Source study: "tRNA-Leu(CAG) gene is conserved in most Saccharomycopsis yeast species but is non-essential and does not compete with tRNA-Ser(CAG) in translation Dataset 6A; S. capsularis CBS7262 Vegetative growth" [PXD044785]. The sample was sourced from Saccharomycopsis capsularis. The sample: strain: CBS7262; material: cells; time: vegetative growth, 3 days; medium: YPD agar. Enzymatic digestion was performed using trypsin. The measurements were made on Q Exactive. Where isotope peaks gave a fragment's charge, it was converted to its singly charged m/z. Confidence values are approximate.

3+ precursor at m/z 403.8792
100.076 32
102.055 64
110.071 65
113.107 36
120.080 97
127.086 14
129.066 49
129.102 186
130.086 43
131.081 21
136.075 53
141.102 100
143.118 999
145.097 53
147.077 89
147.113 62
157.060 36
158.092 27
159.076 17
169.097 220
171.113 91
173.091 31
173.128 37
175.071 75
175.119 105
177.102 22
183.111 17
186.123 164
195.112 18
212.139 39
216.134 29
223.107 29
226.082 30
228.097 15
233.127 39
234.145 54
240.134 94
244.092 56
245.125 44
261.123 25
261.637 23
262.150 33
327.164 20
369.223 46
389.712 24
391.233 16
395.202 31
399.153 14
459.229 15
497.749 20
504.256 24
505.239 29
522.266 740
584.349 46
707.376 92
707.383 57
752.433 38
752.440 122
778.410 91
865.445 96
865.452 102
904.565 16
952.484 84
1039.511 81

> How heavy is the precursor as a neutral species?
Taking the proton mass 1.00728 off the m/z and then multiplying by 3 gives 1208.616 Da.

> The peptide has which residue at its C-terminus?
R, that is, arginine.

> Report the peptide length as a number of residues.
The peptide has 11 residues.

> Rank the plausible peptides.
1) GISSSAK(cam)PYSR (fairly high)

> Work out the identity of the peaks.
internal SA-CO 131.081
Y immonium 136.075
a2 143.118
internal SS-CO 147.077
internal SS-H2O 157.060
y1-NH3 158.092
internal SA 159.076
b2 171.113
internal SS 175.071
y1 175.119
internal PY-CO 233.127
b3-H2O 240.134
y2-NH3 245.125
internal PY 261.123
y4 2+ 261.637
y2 262.150
b4-H2O 327.164
y6 2+ 389.712
y4-H2O 504.256
y4-NH3 505.239
y4 522.266
y5 707.383
y7 865.452
y8 952.484
y9 1039.511

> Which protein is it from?
Ribosomal 40S subunit protein S13 (DASC09_018240, A0AAV5QJ95, Saccharomycopsis crataegensis), residues 10 to 20.